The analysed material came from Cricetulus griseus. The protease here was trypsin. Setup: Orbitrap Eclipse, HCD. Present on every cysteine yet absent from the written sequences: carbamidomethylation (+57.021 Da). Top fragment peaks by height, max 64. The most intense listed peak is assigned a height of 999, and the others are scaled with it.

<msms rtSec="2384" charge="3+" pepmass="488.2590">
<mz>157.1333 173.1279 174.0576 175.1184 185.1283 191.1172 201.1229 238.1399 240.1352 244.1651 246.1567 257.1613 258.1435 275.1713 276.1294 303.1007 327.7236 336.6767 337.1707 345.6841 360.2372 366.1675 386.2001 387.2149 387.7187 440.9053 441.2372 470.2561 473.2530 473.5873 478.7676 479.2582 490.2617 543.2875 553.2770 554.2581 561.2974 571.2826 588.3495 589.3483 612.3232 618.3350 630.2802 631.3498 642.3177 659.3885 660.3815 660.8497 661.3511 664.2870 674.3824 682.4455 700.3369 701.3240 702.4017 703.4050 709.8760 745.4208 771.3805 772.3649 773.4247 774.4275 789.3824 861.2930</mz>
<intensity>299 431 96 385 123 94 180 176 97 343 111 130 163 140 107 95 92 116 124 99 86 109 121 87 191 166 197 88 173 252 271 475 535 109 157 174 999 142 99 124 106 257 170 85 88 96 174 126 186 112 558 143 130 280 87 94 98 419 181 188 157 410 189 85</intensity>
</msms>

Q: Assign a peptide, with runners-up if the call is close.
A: QKQDAFALASQQK (prob. 99%)

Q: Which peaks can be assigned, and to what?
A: 275.17 (y2 +QK) | 490.26 (y4 +SQ) | 561.30 (y5 +A) | 674.38 (y6 +L) | 745.42 (y7 +A) | 257.16 (b2 +QK) | 571.28 (b5 +QDA) | 789.38 (b7 +FA) | 258.14 (y2-NH3) | 386.20 (y3-NH3) | 543.29 (y5-H2O) | 240.14 (b2-NH3) | 553.28 (b5-H2O) | 554.26 (b5-NH3) | 700.34 (b6-H2O) | 701.32 (b6-NH3) | 771.38 (b7-H2O) | 772.36 (b7-NH3)

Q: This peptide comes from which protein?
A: LOW QUALITY PROTEIN: 3-ketoacyl-CoA thiolase B, peroxisomal isoform X2 (LOC100753943, A0A9J7FYW3), residues 197 to 209; the same sequence is also encoded elsewhere (other genes: 9).

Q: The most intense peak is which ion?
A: m/z 561.2974: y5, the last 5 residues (ASQQK), charge 1+.